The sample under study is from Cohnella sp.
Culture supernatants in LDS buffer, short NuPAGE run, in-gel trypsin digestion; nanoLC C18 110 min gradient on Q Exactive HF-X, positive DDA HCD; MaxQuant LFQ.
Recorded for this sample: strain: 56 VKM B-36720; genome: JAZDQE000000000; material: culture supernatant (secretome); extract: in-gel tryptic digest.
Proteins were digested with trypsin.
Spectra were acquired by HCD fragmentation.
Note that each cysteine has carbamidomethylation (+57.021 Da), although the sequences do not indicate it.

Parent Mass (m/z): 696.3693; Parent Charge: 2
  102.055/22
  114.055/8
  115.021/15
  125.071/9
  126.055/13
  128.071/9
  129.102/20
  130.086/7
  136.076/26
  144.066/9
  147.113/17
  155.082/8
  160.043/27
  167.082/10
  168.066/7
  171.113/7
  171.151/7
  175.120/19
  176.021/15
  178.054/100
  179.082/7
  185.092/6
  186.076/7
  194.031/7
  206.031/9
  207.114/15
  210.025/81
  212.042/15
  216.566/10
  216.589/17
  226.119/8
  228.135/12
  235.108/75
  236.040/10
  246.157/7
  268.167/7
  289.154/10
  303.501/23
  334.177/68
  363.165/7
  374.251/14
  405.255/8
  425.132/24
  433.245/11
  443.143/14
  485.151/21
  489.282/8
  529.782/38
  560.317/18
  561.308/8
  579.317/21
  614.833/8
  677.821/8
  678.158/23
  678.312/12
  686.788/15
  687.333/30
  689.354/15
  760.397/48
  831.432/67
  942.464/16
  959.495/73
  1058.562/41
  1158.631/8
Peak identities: 102.055: E immonium, 136.076: Y immonium, 171.113: internal-AV, 175.120: y1, 207.114: a2, 228.135: internal-VQ, 235.108: b2, 246.157: y2, 334.177: b3, 374.251: y3, 433.245: b4, 489.282: y4, 529.782: y10++, 560.317: y5, 561.308: b5, 579.317: y11++, 614.833: y12++, 689.354: y6, 760.397: y7, 831.432: y8, 942.464: y9-NH3, 959.495: y9, 1058.562: y10
Candidate: YAVVQAAEADKAR - 0.99
Modifications: none
Elemental formula: C60H98N18O20
Error: +2.6 ppm
Source protein: Flotillin family protein (KB449_15910, A0ABT6TI35)
Residues the ladder does not order: none